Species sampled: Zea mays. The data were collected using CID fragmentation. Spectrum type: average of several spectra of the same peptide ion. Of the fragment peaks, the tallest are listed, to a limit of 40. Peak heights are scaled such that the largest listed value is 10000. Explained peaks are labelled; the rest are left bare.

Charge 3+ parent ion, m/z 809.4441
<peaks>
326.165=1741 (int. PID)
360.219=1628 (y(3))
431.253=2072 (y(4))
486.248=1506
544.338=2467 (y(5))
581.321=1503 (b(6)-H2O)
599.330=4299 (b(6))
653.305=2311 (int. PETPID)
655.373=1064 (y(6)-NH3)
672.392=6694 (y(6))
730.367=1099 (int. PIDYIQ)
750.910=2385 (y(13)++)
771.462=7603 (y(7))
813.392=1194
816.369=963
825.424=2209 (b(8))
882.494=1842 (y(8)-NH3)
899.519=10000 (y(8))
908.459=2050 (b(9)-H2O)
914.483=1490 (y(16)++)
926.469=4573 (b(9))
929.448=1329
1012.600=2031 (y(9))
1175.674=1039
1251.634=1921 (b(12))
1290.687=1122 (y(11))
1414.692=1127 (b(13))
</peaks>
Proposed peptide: IILDGSPETPIDYIQVQIANVK
Reliability: 0.99
Mods: none
Calculated mass: 2425.3104 Da
Matched intensity: 91%
Bond coverage: 12 of 21
Order taken from the database: I1-S6, P7-E8, P10-I11, N20-K22